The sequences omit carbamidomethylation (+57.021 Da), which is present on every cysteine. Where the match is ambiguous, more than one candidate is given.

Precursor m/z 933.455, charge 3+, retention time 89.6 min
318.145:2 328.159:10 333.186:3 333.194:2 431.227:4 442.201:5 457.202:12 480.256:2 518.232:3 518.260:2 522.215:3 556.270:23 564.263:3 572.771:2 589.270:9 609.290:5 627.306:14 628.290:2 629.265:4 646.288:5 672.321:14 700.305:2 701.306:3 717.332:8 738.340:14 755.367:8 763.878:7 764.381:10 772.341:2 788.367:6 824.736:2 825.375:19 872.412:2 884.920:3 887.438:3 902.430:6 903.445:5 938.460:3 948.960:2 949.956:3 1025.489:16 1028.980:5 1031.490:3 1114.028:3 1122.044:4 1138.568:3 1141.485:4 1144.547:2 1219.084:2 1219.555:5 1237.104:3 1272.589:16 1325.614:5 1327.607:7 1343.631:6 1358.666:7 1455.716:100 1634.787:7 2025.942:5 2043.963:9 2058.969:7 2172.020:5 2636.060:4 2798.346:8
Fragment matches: {"int PGY": 318.145, "b3": 328.159, "y2": 333.194, "int PGYL": 431.227, "int QNQA": 442.201, "b4": 457.202, "y3": 480.256, "int QFQN": 518.232, "int PGYLS": 518.260, "b5": 556.270, "b6-H2O": 609.290, "b6": 627.306, "y5": 738.340, "b7": 755.367, "y13++": 763.878, "y13++ M+1": 764.381, "y6": 825.375, "y15++": 884.920, "b8": 902.430, "y7": 938.460, "y16++": 948.960, "y8": 1025.489, "y19++": 1122.044, "y9": 1138.568, "b10": 1144.547, "b11": 1272.589, "b12-H2O": 1325.614, "b12": 1343.631, "y11": 1358.666, "y12": 1455.716, "y17-H2O": 2025.942, "y17": 2043.963, "y18": 2172.020, "precursor": 2798.346}
Interpretation: NNVEVAQFQNQAPGYLSLSEEFWK
Posterior probability: 0.99
Cleavages seen: 18 of 23
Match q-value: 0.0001
Observed mass: 2797.343 Da
Order not fixed by the main ion series: N1-V3, G14-Y15, W23-K24

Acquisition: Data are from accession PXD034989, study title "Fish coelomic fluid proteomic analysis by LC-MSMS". enzyme=trypsin. Spectra from timsTOF Pro.